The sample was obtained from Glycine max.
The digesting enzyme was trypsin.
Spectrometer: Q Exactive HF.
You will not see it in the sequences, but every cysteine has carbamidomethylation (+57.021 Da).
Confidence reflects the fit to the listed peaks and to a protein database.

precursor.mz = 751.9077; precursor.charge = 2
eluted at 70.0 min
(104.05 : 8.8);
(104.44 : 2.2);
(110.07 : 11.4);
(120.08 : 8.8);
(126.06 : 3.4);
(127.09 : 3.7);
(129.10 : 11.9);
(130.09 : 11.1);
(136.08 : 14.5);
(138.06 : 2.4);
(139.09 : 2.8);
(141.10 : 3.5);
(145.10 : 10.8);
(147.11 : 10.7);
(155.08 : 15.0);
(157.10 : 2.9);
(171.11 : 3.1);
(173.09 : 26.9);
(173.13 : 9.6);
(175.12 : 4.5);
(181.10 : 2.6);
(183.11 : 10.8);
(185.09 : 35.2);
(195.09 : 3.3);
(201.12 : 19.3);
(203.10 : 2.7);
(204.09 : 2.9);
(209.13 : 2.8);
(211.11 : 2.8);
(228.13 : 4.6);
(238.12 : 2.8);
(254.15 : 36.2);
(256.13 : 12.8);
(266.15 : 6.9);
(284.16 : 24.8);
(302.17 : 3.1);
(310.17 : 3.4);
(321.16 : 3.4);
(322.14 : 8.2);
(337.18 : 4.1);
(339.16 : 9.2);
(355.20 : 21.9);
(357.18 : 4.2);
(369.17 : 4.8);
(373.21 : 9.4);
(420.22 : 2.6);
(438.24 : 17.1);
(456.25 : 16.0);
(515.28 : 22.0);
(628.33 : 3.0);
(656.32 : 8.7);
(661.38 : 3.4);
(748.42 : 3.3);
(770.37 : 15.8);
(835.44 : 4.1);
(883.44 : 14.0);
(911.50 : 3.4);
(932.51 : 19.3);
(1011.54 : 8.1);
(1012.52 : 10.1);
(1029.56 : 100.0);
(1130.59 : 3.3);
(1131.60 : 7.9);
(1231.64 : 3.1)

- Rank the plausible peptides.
  ATVTTPPSSSSLNIK
Probability: 0.99

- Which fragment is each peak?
  1029.56 y(10); 254.15 b(3)-H2O; 185.09 internal-PS; 173.09 b(2); 284.16 internal-TVT-H2O; 515.28 y(10)(2+); 355.20 b(4)-H2O; 932.51 y(9); 201.12 internal-TV; 456.25 b(5)-H2O; 155.08 b(2)-H2O; 129.10 y(1)-H2O; 130.09 y(1)-NH3; 145.10 a(2); 183.11 internal-TV-H2O; 147.11 y(1); 1012.52 y(10)-NH3; 173.13 internal-TV-CO; 373.21 b(4); 1011.54 y(10)-H2O; 369.17 internal-PPSS; 228.13 internal-LN; 835.44 y(8); 661.38 y(6); 1130.59 y(11); 748.42 y(7); 1231.64 y(12); 302.17 internal-TVT; 157.10 internal-PS-CO; 203.10 internal-TT

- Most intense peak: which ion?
  For m/z 1029.56, the assignment is y(10): the last 10 residues (PPSSSSLNIK), charge 1+.

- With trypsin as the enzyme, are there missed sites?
  No.

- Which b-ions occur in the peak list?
  b2 and b4.

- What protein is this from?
  Cucumisin (LOC100793805, K7M592), residues 669 to 683.